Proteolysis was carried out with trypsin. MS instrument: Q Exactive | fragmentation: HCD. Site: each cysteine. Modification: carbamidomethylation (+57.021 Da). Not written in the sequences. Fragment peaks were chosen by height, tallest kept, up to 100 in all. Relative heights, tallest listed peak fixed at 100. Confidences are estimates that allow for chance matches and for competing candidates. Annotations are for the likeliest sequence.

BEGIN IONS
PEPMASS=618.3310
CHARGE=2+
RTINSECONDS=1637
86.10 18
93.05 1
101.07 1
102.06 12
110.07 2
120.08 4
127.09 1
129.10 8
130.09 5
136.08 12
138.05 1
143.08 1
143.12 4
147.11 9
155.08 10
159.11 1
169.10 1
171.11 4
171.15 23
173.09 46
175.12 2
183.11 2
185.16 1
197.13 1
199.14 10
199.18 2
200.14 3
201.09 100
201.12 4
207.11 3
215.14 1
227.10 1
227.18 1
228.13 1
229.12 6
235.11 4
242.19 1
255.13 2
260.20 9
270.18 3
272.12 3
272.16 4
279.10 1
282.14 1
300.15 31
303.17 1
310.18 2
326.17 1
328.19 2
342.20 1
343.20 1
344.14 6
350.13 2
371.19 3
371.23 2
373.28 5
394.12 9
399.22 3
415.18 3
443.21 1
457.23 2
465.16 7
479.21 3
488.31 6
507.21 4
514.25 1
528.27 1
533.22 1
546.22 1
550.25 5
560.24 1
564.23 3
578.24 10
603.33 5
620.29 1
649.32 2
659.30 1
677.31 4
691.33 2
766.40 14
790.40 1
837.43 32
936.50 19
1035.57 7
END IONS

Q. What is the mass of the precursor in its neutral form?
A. The calculation (m/z − 1.00728) × 2 returns 1234.647 Da.

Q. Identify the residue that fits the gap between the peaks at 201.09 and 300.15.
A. gap=99.06; residue=valine (V); residue mass=99.07

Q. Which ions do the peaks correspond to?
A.
* 147.11 = y1 +K
* 260.20 = y2 +I
* 373.28 = y3 +L
* 488.31 = y4 +D
* 603.33 = y5 +D
* 766.40 = y6 +Y
* 837.43 = y7 +A
* 936.50 = y8 +V
* 1035.57 = y9 +V
* 201.09 = b2 +AE
* 300.15 = b3 +V
* 399.22 = b4 +V
* 129.10 = y1-H2O
* 130.09 = y1-NH3
* 242.19 = y2-H2O
* 282.14 = b3-H2O
* 173.09 = a2
* 272.16 = a3
* 371.23 = a4
* 143.12 = internal VA-CO
* 171.11 = internal VA
* 171.15 = internal VV-CO
* 199.14 = internal VV
* 199.18 = internal LI-CO
* 201.12 = internal EV-CO
* 207.11 = internal AY-CO
* 227.18 = internal LI
* 229.12 = internal EV
* 235.11 = internal AY
* 270.18 = internal VVA
* 279.10 = internal YD
* 310.18 = internal EVV-H2O
* 328.19 = internal EVV
* 342.20 = internal DLI
* 344.14 = internal DDL
* 350.13 = internal AYD
* 394.12 = internal YDD
* 457.23 = internal DDLI
* 465.16 = internal AYDD
* 507.21 = internal YDDL
* 86.10 = imm L/I
* 102.06 = imm E
* 136.08 = imm Y

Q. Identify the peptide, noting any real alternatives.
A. AEVVAYDDLIK
Confidence in the match: 0.99
Alternatives: none found

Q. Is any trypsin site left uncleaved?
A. No missed cleavages.

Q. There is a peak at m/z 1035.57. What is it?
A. m/z 1035.57 is due to y9, that is, the last 9 residues (VVAYDDLIK), charge 1+.

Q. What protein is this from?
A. Ribosome-binding ATPase YchF (ychF, A3DDT2, Acetivibrio thermocellus), residues 320 to 330.

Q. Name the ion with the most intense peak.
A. The annotation at m/z 201.09 is b2, which stands for the first 2 residues (AE), charge 1+.